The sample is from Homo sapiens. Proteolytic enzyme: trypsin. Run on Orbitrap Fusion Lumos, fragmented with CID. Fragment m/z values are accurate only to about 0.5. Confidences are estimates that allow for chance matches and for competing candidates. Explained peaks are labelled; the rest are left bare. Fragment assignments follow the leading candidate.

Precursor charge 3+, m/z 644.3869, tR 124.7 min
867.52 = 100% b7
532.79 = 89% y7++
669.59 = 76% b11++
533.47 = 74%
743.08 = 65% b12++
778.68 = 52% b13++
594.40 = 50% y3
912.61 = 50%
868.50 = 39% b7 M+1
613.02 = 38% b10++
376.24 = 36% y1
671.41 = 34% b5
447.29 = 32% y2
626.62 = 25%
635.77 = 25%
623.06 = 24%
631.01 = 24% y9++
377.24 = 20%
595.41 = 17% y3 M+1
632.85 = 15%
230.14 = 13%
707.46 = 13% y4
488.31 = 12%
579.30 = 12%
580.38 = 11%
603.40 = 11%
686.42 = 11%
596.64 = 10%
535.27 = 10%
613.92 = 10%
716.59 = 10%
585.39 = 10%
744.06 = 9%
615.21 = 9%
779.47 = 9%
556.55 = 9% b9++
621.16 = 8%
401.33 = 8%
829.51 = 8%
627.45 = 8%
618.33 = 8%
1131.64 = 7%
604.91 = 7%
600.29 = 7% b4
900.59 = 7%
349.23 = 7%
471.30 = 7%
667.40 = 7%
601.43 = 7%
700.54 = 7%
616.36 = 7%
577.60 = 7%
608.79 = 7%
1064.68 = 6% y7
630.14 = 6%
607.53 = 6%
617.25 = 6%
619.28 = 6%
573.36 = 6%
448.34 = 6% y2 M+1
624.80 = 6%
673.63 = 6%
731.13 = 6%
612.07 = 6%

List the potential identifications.
[+229.1629]-EAGLAPVPM[+15.9949]IIFAK[+229.1629]
ID confidence: very high

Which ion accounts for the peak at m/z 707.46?
The ion y4 gives the peak at m/z 707.46; it corresponds to the last 4 residues (IFAK), charge 1+.

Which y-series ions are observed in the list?
y1, y2, y3, y4, y7 and y9.

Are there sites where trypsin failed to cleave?
No, none.